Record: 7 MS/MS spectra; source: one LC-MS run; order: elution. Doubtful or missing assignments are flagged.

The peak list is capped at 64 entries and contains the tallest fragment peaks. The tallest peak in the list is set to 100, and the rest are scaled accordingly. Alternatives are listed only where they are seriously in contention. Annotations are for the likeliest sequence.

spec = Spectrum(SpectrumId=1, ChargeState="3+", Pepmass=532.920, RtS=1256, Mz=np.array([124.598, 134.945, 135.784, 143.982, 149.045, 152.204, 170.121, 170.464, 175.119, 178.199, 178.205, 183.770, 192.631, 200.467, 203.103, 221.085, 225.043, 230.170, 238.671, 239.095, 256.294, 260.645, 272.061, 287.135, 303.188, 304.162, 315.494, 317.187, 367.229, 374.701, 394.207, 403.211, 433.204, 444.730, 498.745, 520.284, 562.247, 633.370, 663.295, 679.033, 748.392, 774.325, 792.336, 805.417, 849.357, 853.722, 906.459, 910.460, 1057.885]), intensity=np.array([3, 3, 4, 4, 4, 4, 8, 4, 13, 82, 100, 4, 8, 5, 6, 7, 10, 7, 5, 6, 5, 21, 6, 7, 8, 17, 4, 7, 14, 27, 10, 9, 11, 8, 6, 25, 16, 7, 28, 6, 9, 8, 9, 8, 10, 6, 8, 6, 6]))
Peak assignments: 175.119 = y1, 304.162 = y2, 433.204 = y3, 562.247 = y4, 663.295 = y5, 792.336 = y6, 849.357 = y7, 367.229 = b1, 520.284 = b2, 260.645 = b2++, 633.370 = b3, 317.187 = b3++, 748.392 = b4, 374.701 = b4++, 805.417 = b5, 403.211 = b5++, 287.135 = y2-NH3, 774.325 = y6-H2O, 394.207 = b5-H2O++, 230.170 = tag ion
Interpretation: [+229.1629]-HH[+15.9949]LDGETEEER, probability 75%

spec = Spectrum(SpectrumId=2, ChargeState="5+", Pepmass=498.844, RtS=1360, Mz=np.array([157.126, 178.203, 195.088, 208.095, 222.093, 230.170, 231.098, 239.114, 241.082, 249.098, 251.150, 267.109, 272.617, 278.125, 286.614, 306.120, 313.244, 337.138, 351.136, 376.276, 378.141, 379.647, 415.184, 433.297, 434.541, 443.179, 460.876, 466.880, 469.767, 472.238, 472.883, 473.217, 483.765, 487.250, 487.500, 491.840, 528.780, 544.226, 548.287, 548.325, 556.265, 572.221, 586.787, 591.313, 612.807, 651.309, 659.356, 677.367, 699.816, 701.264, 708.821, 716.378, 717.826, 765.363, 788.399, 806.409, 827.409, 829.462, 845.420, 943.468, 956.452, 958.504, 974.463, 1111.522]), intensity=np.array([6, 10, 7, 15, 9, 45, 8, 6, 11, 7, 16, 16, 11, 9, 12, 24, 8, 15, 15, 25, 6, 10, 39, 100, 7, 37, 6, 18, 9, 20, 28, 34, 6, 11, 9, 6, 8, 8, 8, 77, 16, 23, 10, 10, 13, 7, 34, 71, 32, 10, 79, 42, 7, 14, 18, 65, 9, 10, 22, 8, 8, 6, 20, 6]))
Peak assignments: 376.276 = y1, 433.297 = y2, 548.325 = y3, 677.367 = y4, 806.409 = y5, 943.468 = y6, 472.238 = y6++, 528.780 = y7++, 591.313 = y12+++, 231.098 = b4++, 717.826 = b11++, 659.356 = y4-H2O, 788.399 = y5-H2O, 306.120 = b3-H2O, 443.179 = b4-H2O, 222.093 = b4-H2O++, 572.221 = b5-H2O, 286.614 = b5-H2O++, 701.264 = b6-H2O, 351.136 = b6-H2O++, 379.647 = b7-H2O++, 586.787 = b9-H2O++, 651.309 = b10-H2O++, 708.821 = b11-H2O++, 765.363 = b12-H2O++, 195.088 = GH internal, 239.114 = HE-CO internal, 249.098 = HE-H2O internal, 251.150 = LH internal, 267.109 = HE internal, 230.170 = tag ion
Interpretation: EGHHEEGGK[+229.1629]EDLHEEDGK[+229.1629], probability 98%
Organism: Mus musculus

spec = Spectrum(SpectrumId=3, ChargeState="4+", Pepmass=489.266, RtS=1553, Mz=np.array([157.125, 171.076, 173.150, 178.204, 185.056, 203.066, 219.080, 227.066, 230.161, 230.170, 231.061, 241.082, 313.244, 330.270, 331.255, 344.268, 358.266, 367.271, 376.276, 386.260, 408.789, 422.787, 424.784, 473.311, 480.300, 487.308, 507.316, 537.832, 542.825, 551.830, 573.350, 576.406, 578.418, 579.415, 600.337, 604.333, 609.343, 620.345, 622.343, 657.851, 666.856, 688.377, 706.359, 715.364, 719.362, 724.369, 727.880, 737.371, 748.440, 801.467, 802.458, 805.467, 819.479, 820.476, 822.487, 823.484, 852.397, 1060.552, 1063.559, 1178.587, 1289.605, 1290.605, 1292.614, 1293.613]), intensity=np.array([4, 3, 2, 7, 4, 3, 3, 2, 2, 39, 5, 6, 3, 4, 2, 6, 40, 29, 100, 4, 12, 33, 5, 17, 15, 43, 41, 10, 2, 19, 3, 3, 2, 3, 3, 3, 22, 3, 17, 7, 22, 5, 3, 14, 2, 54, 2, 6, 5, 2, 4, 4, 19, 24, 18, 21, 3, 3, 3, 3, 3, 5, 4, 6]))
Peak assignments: 376.276 = y1, 507.316 = y2, 622.343 = y3, 737.371 = y4, 852.397 = y5, 358.266 = b1, 422.787 = b3++, 487.308 = b4++, 551.830 = b5++, 609.343 = b6++, 666.856 = b7++, 724.369 = b8++, 604.333 = y3-H2O, 719.362 = y4-H2O, 542.825 = b5-H2O++, 600.337 = b6-H2O++, 657.851 = b7-H2O++, 715.364 = b8-H2O++, 330.270 = a1, 203.066 = DD-CO internal, 231.061 = DD internal, 230.170 = tag ion
Interpretation: [+229.1629]-KK[+229.1629]EEEDDDMK[+229.1629], probability 98%
Organism: Mus musculus

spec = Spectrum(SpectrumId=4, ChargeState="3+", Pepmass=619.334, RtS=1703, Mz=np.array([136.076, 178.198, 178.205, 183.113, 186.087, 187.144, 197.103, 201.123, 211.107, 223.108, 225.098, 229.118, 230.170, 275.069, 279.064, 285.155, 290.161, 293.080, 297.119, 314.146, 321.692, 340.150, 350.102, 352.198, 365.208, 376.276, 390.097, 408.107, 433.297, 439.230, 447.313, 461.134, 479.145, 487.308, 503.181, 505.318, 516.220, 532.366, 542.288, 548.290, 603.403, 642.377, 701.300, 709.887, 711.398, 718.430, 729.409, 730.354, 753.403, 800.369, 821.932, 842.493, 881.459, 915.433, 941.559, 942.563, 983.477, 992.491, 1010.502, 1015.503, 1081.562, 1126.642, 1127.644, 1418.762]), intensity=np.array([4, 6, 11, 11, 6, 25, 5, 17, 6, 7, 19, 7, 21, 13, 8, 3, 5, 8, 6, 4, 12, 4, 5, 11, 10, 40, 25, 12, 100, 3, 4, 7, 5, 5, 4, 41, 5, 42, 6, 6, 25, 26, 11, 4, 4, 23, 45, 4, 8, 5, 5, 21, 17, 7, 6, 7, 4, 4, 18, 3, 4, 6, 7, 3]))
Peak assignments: 376.276 = y1, 505.318 = y2, 642.377 = y3, 321.692 = y3++, 729.409 = y4, 365.208 = y4++, 842.493 = y5, 941.559 = y6, 1126.642 = y8, 352.198 = b3, 439.230 = b4, 730.354 = b6, 915.433 = b8, 487.308 = y2-H2O, 711.398 = y4-H2O, 187.144 = a2, 285.155 = GQV internal, 314.146 = QGQ internal, 516.220 = HSYQ internal, 136.076 = imm. Y, 230.170 = tag ion, 942.563 = y6 isotope, 1127.644 = y8 isotope
Interpretation: TIHSYQGQVISHEK[+229.1629], probability 99%
Organism: Mus musculus

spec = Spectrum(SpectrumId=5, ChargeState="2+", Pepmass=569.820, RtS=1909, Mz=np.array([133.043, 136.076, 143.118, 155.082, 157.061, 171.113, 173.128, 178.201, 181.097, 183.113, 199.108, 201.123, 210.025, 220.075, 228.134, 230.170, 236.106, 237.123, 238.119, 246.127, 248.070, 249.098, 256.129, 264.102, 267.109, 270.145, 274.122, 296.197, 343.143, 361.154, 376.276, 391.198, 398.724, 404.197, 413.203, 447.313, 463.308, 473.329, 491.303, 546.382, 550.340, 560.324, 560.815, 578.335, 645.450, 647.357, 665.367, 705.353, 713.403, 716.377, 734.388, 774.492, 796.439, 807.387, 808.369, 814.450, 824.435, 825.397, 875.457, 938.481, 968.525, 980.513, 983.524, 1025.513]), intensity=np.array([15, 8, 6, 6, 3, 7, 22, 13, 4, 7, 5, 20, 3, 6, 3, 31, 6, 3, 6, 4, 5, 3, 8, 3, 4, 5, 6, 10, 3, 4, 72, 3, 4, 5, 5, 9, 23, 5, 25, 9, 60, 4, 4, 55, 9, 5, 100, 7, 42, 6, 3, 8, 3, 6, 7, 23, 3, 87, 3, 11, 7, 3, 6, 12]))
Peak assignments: 376.276 = y1, 463.308 = y2, 550.340 = y3, 713.403 = y4, 814.450 = y5, 968.525 = y7, 171.113 = b2, 228.134 = b3, 796.439 = y5-H2O, 398.724 = y5-H2O++, 143.118 = a2, 560.815 = precursor-H2O++, 238.119 = GPT-H2O internal, 256.129 = GPT internal, 136.076 = imm. Y, 230.170 = tag ion
Interpretation: GIGPTYSSK[+229.1629], probability 99%
Organism: Mus musculus

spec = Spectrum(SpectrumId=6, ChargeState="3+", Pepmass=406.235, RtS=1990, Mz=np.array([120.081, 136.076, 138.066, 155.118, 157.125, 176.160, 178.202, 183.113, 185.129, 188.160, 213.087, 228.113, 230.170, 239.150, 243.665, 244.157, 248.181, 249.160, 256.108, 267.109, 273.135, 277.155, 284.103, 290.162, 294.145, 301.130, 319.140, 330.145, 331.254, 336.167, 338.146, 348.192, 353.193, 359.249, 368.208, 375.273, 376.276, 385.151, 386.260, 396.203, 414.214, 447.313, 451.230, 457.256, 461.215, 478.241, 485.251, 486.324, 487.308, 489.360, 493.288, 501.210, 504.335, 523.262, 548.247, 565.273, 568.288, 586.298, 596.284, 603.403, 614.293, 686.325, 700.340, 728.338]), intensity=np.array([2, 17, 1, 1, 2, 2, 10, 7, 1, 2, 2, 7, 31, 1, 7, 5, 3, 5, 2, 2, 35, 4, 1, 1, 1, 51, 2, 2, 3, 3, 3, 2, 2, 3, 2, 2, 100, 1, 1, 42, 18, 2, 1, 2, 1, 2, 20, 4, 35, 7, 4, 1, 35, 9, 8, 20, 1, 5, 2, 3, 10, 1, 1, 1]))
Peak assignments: 376.276 = y1, 504.335 = y2, 603.403 = y3, 301.130 = b2, 414.214 = b3, 485.251 = b4, 614.293 = b5, 359.249 = y1-NH3, 486.324 = y2-H2O, 487.308 = y2-NH3, 244.157 = y2-NH3++, 396.203 = b3-H2O, 596.284 = b5-H2O, 273.135 = a2, 457.256 = a4, 586.298 = a5, 185.129 = LA internal, 249.160 = YL-CO internal, 277.155 = YL internal, 348.192 = YLA internal, 136.076 = imm. Y, 230.170 = tag ion
Interpretation: HYLAEVQK[+229.1629], probability 99%
Organism: Mus musculus

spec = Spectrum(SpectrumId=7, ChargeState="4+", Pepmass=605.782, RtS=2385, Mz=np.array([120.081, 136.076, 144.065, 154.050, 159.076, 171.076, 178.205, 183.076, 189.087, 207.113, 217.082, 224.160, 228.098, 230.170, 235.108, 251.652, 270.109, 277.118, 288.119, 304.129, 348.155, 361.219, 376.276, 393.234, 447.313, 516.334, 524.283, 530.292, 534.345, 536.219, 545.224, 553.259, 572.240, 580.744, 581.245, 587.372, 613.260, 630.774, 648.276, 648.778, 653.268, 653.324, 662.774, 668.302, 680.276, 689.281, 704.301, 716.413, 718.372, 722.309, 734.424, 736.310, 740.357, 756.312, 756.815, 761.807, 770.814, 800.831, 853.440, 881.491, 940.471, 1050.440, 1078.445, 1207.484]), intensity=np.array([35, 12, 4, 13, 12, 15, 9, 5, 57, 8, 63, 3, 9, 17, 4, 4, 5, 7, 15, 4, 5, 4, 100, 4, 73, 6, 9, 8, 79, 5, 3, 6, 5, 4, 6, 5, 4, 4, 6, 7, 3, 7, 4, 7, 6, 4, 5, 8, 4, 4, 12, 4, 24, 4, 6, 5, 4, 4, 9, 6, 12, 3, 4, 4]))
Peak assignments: 376.276 = y1, 447.313 = y2, 224.160 = y2++, 534.345 = y3, 734.424 = y5, 881.491 = y6, 217.082 = b2, 288.119 = b3, 516.334 = y3-H2O, 587.372 = y4-H2O, 716.413 = y5-H2O, 270.109 = b3-H2O, 189.087 = a2, 159.076 = AS internal, 207.113 = SF-CO internal, 235.108 = SF internal, 277.118 = FE internal, 348.155 = FEA internal, 120.081 = imm. F, 136.076 = imm. Y, 230.170 = tag ion
Interpretation: SEASSFSASHHM[+15.9949]TYFEASAK[+229.1629], probability 80%

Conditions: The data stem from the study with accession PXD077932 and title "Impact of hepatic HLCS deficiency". The biological material was derived from Mus musculus. Sample details: run type: fraction series; material: liver; genotype: Hlcs floxed; time: 24 h fasted; tmt mix: eGFP-injected control and iCre-injected Hlcs liver knockout; fraction: 20. The protease used was trypsin. Instrument: Orbitrap Fusion Lumos, HCD.